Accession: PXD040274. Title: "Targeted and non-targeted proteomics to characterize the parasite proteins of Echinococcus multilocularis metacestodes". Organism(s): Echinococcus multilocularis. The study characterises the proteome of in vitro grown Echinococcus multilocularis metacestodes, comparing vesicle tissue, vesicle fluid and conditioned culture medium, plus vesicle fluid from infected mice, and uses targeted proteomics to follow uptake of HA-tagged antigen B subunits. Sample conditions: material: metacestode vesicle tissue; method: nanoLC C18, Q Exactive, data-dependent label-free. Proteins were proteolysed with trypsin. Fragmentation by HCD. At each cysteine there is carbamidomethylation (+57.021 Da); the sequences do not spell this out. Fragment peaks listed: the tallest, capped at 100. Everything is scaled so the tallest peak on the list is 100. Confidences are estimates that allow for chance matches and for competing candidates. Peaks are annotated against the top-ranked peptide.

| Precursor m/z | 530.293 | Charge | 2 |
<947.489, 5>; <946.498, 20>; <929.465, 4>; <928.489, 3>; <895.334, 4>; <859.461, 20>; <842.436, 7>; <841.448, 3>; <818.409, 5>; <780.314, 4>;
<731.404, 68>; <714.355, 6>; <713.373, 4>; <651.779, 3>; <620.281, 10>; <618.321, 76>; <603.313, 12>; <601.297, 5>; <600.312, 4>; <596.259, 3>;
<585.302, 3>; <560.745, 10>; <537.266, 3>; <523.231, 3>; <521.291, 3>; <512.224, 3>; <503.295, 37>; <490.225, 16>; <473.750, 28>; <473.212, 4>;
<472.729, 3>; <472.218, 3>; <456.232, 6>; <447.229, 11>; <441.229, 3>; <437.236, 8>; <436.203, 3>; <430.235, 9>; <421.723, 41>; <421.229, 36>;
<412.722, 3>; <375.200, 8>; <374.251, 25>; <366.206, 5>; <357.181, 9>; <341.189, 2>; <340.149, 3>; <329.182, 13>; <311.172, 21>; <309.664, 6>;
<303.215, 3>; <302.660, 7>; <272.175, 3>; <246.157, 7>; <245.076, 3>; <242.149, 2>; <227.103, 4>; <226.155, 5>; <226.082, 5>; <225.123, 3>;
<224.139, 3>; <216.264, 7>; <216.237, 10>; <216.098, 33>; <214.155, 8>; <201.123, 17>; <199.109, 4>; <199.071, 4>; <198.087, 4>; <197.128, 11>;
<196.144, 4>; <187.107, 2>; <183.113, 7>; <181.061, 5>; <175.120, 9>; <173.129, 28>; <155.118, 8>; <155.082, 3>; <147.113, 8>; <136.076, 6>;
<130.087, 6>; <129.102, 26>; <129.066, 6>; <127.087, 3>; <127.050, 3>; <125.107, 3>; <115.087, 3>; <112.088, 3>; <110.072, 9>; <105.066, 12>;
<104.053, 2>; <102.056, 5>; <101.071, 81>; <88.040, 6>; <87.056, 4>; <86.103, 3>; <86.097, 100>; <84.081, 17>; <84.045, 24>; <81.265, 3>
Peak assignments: 84.045 = imm. E-H2O | 84.081 = imm. K-NH3 | 86.097 = imm. L/I | 88.040 = imm. D | 101.071 = imm. Q | 102.056 = imm. E | 112.088 = imm. R-NH3 | 129.102 = y(1)-H2O+ | 130.087 = y(1)-NH3+ | 147.113 = y(1)+ | 173.129 = a(2)+ | 183.113 = b(2)-H2O+ | 198.087 = int. SQ-H2O | 201.123 = b(2)+ | 214.155 = int. QI-CO | 216.098 = int. SQ | 242.149 = int. QI | 245.076 = int. DE | 303.215 = y(2)+ | 309.664 = y(5)++ | 311.172 = b(3)-H2O+ | 329.182 = b(3)+ | 366.206 = y(6)++ | 374.251 = y(3)+ | 421.229 = y(7)-H2O++ | 421.723 = y(7)-NH3++ | 430.235 = y(7)++ | 472.218 = int. DEAR | 473.750 = y(8)++ | 503.295 = y(4)+ | 521.291 = prec-H2O++ | 600.312 = y(5)-H2O+ | 601.297 = y(5)-NH3+ | 618.321 = y(5)+ | 731.404 = y(6)+ | 841.448 = y(7)-H2O+ | 842.436 = y(7)-NH3+ | 859.461 = y(7)+ | 928.489 = y(8)-H2O+ | 929.465 = y(8)-NH3+ | 946.498 = y(8)+
Call: LSQIDEARK
Est. probability: 99%
Mods: none
Elemental formula: C44H78N14O16
Calculated mass: 1058.5720 Da
Share of listed intensity explained: 72%
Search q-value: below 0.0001
Source protein: Lamin (EmuJ_000973400, A0A068YFE8)
Protein's organism: Echinococcus multilocularis
Neutral mass: 1058.571 Da
Probably mixed in: NGPEAPKDCPSTCR [z=3] - 175.120 = y(1)+ | 523.231 = y(4)+ | 620.281 = y(5)+ | 780.314 = y(6)+ | 895.334 = y(7)+